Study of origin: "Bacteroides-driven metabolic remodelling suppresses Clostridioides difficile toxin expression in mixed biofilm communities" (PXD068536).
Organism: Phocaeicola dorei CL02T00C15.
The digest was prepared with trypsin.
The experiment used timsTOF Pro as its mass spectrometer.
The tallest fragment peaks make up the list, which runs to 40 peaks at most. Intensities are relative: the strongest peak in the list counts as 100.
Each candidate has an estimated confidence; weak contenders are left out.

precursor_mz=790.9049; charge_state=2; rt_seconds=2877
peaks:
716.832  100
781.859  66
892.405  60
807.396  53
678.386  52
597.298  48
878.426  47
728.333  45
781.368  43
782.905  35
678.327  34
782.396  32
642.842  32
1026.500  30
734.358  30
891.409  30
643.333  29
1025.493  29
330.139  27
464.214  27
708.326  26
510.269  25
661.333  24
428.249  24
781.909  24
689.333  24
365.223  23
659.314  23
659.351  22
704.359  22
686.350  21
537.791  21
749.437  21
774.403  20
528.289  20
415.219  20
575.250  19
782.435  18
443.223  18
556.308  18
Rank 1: ILSNQFATLEDMAK
How sure: 0.90
Elemental formula: C69H113N17O23S
Intensity explained: 28%
Cleavages seen: 6 of 13
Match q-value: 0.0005
Observed mass: 1579.795 Da
Order taken from the database: L2-N4, T8-E10, D11-K14
Labelled peaks: 464.214 is y4, 807.396 is y7, 878.426 is y8, 1025.493 is y9, 734.358 is y13(2+), 428.249 is b4, 556.308 is b5, 575.250 is y5-H2O, 686.350 is b6-NH3, 330.139 is internal-SNQ, 415.219 is internal-ATLE, 443.223 is internal-LSNQ, 1026.500 is y9+i